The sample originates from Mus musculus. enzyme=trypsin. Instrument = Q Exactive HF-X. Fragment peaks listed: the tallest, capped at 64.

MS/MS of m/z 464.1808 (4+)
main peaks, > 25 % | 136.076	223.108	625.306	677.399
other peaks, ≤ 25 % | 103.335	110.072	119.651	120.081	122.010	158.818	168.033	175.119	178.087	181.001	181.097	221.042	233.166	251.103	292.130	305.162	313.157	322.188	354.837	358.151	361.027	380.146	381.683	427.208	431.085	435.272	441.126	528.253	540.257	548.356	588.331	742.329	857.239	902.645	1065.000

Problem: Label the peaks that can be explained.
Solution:
  175.119 y1
  427.208 y3
  528.253 y4
  625.306 y5
  313.157 y5++
  381.683 y6++
  540.257 y9++
  292.130 b2
  441.126 b3
  358.151 internal-GYH
  110.072 imm(H)
  136.076 imm(Y)

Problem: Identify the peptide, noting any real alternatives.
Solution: YQC[Methylthio]AC[Methylthio]NPGYHPTHDR
Conf.: near certain
Further peaks fit a co-eluting peptide: SYEIIFR (2+, m/z 464.25): b2 251.103, y2 322.188, b3 380.146, y3 435.272, y4 548.356, y5 677.399